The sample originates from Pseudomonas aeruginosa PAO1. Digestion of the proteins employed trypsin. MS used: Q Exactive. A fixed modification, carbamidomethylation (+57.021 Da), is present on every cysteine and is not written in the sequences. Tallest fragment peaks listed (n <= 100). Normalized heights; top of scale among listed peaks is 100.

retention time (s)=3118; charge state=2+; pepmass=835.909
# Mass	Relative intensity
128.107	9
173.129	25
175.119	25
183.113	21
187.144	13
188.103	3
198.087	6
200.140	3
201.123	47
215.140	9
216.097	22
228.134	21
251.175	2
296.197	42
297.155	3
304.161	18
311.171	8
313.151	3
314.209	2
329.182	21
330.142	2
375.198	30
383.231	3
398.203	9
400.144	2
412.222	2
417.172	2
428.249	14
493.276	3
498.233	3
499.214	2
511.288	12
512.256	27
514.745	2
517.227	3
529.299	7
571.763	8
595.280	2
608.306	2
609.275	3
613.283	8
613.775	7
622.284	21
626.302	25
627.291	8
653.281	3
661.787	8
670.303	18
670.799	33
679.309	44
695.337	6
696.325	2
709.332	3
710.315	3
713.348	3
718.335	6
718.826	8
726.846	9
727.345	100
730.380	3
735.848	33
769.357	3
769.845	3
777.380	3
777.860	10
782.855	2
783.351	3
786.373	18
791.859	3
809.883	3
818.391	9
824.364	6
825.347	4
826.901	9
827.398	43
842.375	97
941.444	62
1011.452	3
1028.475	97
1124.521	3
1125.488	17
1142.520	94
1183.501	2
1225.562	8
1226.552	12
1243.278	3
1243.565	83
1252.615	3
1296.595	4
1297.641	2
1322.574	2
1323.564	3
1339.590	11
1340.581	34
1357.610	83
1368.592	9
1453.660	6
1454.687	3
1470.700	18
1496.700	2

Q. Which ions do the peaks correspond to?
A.
| m/z | ion |
|---|---|
| 727.345 | y6 |
| 842.375 | y7 |
| 1028.475 | y9 |
| 1142.520 | y10 |
| 1243.565 | y11 |
| 1357.610 | y12 |
| 941.444 | y8 |
| 201.123 | b2 |
| 679.309 | y12++ |
| 827.398 | parent-NH3++ |
| 296.197 | b3-H2O |
| 1340.581 | y12-NH3 |
| 735.848 | y13++ |
| 670.799 | y12-NH3++ |
| 375.198 | y3 |
| 512.256 | y4 |
| 626.302 | y5 |
| 175.119 | y1 |
| 173.129 | a2 |
| 216.097 | int NT |
| 183.113 | b2-H2O |
| 228.134 | int IN |
| 622.284 | y11++ |
| 329.182 | int TIN |
| 304.161 | y2 |
| 786.373 | y14++ |
| 1470.700 | y13 |
| 670.303 | y12-H2O++ |
| 1125.488 | y10-NH3 |
| 428.249 | b4 |
| 187.144 | int TI-CO |
| 1226.552 | y11-NH3 |
| 511.288 | b5-H2O |
| 1339.590 | y12-H2O |
| 777.860 | y14-NH3++ |
| 826.901 | parent-H2O++ |
| 726.846 | y13-H2O++ |
| 215.140 | int TI |
| 1225.562 | y11-H2O |
| 311.171 | int TIN-H2O |
| 613.283 | y11-H2O++ |
| 571.763 | y10++ |
| 613.775 | y11-NH3++ |
| 529.299 | b5 |
| 824.364 | y7-H2O |
| 198.087 | int NT-H2O |
| 1453.660 | y13-NH3 |
| 825.347 | y7-NH3 |
| 188.103 | int NT-CO |
| 713.348 | b7-NH3 |
| 1011.452 | y9-NH3 |
| 709.332 | y6-H2O |
| 200.140 | int IN-CO |
| 730.380 | b7 |
| 710.315 | y6-NH3 |
| 609.275 | y5-NH3 |
| 1496.700 | b14 |
| 330.142 | int NTN |
| 514.745 | y9++ |
| 314.209 | b3 |
| 417.172 | int NTNS |

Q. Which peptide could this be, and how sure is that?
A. VTINTNSVDTNHAER
Certainty: 0.99
Close rivals: none close